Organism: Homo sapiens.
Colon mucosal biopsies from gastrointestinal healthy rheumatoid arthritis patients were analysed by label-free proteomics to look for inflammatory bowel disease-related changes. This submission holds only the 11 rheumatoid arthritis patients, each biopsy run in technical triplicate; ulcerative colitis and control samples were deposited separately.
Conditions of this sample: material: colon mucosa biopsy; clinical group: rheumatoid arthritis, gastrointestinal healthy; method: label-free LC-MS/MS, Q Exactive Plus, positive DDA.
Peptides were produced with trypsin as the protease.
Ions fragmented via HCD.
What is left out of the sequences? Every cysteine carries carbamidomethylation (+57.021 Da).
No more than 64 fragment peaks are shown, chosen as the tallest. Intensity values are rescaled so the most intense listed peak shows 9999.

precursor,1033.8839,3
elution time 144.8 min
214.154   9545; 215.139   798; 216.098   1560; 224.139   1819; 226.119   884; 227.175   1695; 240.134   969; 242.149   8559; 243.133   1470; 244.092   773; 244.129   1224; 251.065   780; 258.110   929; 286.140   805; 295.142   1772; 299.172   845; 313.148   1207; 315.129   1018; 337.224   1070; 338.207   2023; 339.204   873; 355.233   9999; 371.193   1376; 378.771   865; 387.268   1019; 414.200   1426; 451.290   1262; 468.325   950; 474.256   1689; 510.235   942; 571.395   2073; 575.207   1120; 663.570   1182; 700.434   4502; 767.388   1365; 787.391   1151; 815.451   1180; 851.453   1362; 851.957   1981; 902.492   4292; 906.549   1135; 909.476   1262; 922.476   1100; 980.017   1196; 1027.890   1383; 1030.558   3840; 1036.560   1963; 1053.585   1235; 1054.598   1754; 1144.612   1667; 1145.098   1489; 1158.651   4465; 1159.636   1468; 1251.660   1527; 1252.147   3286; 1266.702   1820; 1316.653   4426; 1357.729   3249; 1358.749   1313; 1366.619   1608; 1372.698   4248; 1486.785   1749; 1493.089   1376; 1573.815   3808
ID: QLLLESQSQLDAAKSEAQKQSDELALVR via the M+1 peak
Confidence: good
Monoisotopic mass: 3097.6255 Da; Intensity explained: 65%; Source protein: Ribosome-binding protein 1 (RRBP1, Q9P2E9); Species: Homo sapiens; Neutral mass: 3098.630 Da (M+1 peak); Order not fixed by the main ion series: Q1-L2, S6-Q9, D11-A13, A17-Q18, L24-A25, L26-R28
Matched peaks:
214.15 a2
215.14 internal LE-CO
216.10 internal SQ
224.14 b2-H2O
227.18 internal LL
242.15 b2
243.13 internal LE
258.11 internal DAA
337.22 b3-H2O
338.21 b3-NH3
355.23 b3
371.19 internal LDAA
387.27 y3
451.29 b4-NH3
468.33 b4
571.40 y5
700.43 y6
815.45 y7
851.45 y15^2+
851.96 y15^2+ iso1
902.49 y8
980.02 y18^2+
1027.89 parent-NH3^3+
1030.56 y9
1036.56 y19^2+
1158.65 y10
1251.66 y23^2+
1357.73 y12
1372.70 y25^2+
1486.79 y13
1573.82 y14